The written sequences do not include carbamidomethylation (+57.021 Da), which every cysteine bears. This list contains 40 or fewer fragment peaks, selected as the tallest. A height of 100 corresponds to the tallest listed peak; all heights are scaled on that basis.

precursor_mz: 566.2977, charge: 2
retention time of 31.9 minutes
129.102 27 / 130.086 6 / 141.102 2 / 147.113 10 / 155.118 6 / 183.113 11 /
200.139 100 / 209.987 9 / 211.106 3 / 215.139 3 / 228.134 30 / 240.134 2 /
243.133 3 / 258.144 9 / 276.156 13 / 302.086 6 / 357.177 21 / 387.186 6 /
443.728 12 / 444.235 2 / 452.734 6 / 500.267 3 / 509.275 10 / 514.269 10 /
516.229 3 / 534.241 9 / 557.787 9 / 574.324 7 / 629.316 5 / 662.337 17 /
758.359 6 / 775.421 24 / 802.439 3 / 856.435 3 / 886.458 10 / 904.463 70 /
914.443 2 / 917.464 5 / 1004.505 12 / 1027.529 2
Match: NIEIKEEEK [very strong, 99%]
Modified residues: none | Formula: C48H82N12O19 | Monoisotopic mass: 1130.5819 Da | Intensity explained: 81% | Bond coverage: 7 of 8 | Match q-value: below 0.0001 | Observed mass: 1130.581 Da
What each peak is:
129.102 27 y1-H2O / 130.086 6 y1-NH3 / 141.102 2 unassigned / 147.113 10 y1 / 155.118 6 unassigned / 183.113 11 unassigned /
200.139 100 a2 / 209.987 9 unassigned / 211.106 3 b2-NH3 / 215.139 3 int. IE-CO / 228.134 30 b2 / 240.134 2 unassigned /
243.133 3 int. IE / 258.144 9 y2-H2O / 276.156 13 y2 / 302.086 6 unassigned / 357.177 21 b3 / 387.186 6 y3-H2O /
443.728 12 y7-H2O^2 / 444.235 2 unassigned / 452.734 6 y7^2 / 500.267 3 y8-H2O^2 / 509.275 10 y8^2 / 514.269 10 unassigned /
516.229 3 y4-H2O / 534.241 9 y4 / 557.787 9 p-NH3^2 / 574.324 7 unassigned / 629.316 5 unassigned / 662.337 17 y5 /
758.359 6 unassigned / 775.421 24 y6 / 802.439 3 unassigned / 856.435 3 b7 / 886.458 10 y7-H2O / 904.463 70 y7 /
914.443 2 unassigned / 917.464 5 unassigned / 1004.505 12 unassigned / 1027.529 2 unassigned

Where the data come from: Recorded for this sample: organism: Liquorilactobacillus hordei; strain: TMW 1.1822; material: whole culture cells; treatment: none (single culture); time: 10 hour; medium: water kefir medium. The protein sample was treated with trypsin for digestion. Data were collected with HCD fragmentation on Q Exactive HF.